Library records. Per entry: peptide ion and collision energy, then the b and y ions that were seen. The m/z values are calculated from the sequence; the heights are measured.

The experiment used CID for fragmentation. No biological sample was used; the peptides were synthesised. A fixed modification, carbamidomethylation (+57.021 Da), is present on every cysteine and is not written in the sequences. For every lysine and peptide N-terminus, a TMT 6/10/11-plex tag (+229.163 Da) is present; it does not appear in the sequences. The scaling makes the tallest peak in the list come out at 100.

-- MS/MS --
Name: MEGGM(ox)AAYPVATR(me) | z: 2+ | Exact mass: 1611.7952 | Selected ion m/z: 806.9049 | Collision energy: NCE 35
290.182:2 y2
360.706:4 y6(2+)
361.211:48 b1
431.743:2 y8(2+)
460.288:2 y4
490.253:87 b2
547.275:18 b3
557.341:70 y5
562.282:2 y11(2+)
604.296:23 b4
626.803:2 y12(2+)
720.404:39 y6
751.332:26 b5
791.441:32 y7
822.369:16 b6
862.478:41 y8
893.406:48 b7
1009.514:7 y9
1056.469:100 b8
1066.535:11 y10
1123.556:59 y11
1153.522:2 b9
1252.599:44 y12
1323.627:9 b11
1424.675:15 b12

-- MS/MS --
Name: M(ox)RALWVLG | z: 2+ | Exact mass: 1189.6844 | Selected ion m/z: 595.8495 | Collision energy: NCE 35
189.123:4 y2
288.192:2 y3
359.218:2 b4(2+)
377.206:1 b1
452.257:15 b5(2+)
474.271:16 y4
501.791:59 b6(2+)
533.307:4 b2
558.333:100 b7(2+)
717.428:3 b4
814.493:6 y7
903.507:5 b5
1002.576:7 b6

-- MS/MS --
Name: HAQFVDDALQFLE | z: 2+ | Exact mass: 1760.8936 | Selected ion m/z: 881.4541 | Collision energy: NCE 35
367.229:2 b1
408.213:4 y3
438.266:2 b2
464.248:4 b6(2+)
521.761:21 b7(2+)
536.271:5 y4
557.280:46 b8(2+)
566.325:7 b3
613.822:23 b9(2+)
677.851:93 b10(2+)
713.393:5 b4
751.385:100 b11(2+)
807.927:34 b12(2+)
812.462:12 b5
927.489:11 b6
1042.516:12 b7
1113.553:14 b8
1226.637:30 b9
1354.695:14 b10

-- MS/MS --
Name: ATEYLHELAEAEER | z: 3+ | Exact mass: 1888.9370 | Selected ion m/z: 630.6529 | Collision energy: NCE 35
301.207:2 b1
304.162:27 y2
409.206:1 y7(2+)
433.204:6 y3
472.756:61 b6(2+)
473.727:8 y8(2+)
504.241:18 y4
531.298:16 b3
537.277:100 b7(2+)
542.257:38 y9(2+)
593.819:41 b8(2+)
598.799:4 y10(2+)
680.331:8 y11(2+)
694.361:59 b4
704.321:52 y6
729.377:19 b11(2+)
793.899:35 b12(2+)
795.376:5 y13(2+)
807.445:70 b5
817.405:53 y7
858.420:6 b13(2+)
944.504:2 b6
946.448:39 y8
1073.547:1 b7
1083.506:5 y9

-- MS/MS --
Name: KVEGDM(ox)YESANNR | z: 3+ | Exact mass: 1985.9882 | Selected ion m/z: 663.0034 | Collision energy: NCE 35
408.273:100 b3(2+)
561.274:67 y5
713.868:67 b8(2+)
1000.415:67 y8

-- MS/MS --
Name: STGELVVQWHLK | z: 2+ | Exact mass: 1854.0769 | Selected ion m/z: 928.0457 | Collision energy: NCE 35
317.202:8 b1
376.276:56 y1
418.250:6 b2
475.271:9 b3
489.360:60 y2
520.316:2 y6(2+)
569.850:2 y7(2+)
604.314:56 b4
626.419:72 y3
683.869:7 b10(2+)
717.398:71 b5
719.424:5 y10(2+)
740.411:7 b11(2+)
769.948:5 y11(2+)
812.498:68 y4
816.466:100 b6
915.535:55 b7
940.557:29 y5
1039.625:72 y6
1043.593:87 b8
1138.693:46 y7
1229.673:40 b9
1251.777:28 y8
1366.732:49 b10
1380.820:7 y9
1437.842:14 y10
1479.816:41 b11
1538.889:12 y11

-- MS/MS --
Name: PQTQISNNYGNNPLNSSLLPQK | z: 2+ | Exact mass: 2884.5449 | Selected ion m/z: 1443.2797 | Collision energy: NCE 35
455.282:3 b2
504.334:2 y2
556.329:4 b3
601.387:100 y3
684.388:17 b4
714.471:19 y4
797.472:19 b5
827.555:6 y5
884.504:8 b6
914.587:10 y6
998.547:11 b7
1001.619:12 y7
1112.590:17 b8
1115.662:11 y8
1228.746:2 y9
1275.653:20 b9
1325.799:31 y10
1332.675:6 b10
1446.718:5 b11
1553.885:2 y12
1560.760:39 b12
1610.906:11 y13
1657.813:2 b13
1770.897:11 b14
1773.970:5 y14
1884.940:12 b15
1888.013:4 y15
1971.972:5 b16